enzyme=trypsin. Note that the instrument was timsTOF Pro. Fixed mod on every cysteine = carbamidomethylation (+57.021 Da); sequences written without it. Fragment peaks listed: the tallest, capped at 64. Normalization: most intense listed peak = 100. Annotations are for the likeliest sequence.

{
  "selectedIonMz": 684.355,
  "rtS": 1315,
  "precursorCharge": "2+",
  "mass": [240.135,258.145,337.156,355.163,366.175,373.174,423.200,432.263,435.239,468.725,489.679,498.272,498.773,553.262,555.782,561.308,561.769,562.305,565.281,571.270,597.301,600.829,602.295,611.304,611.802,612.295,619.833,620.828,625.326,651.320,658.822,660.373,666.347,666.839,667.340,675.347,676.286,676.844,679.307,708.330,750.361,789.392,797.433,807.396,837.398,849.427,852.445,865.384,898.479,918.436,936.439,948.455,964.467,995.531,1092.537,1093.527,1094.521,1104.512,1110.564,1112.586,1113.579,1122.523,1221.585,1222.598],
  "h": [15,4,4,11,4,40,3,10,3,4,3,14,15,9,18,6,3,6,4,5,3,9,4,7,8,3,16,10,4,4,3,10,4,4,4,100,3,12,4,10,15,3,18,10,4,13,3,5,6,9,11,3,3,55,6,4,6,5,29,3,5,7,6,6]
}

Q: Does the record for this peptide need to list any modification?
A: No modifications to list.

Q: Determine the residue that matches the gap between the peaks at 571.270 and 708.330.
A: gap=137.060; residue=histidine (H); residue mass=137.059

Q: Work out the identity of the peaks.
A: 675.35 (precursor-H2O++); 995.53 (y8); 373.17 (b3); 1110.56 (y9); 555.78 (y9++); 797.43 (y6); 619.83 (y10++); 750.36 (int(PTHVEW)); 498.77 (y8++ isotope); 240.14 (b2-H2O); 498.27 (y8++); 355.16 (b3-H2O); 936.44 (b8); 660.37 (y5); 432.26 (y3); 708.33 (b6); 807.40 (b7); 553.26 (b5-H2O); 918.44 (b8-H2O); 611.80 (b10++ isotope); 611.30 (b10++); 1122.52 (b9); 1221.59 (b10); 1222.60 (b10 isotope); 1092.54 (y9-H2O); 1094.52 (a9); 898.48 (y7); 561.31 (y4); 571.27 (b5); 1104.51 (b9-H2O); 602.30 (b10-H2O++); 468.73 (b8++); 258.15 (b2); 366.18 (int(HVE)); 1093.53 (y9-NH3); 789.39 (b7-H2O); 435.24 (int(PTHV)); 561.77 (b9++)

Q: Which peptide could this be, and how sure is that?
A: EKDPTHVEWVK, 99%

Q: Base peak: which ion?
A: m/z 675.347 is due to precursor-H2O++, that is, the whole peptide after loss of water.

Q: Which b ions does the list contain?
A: b2, b3, b5, b6, b7, b8, b9 and b10.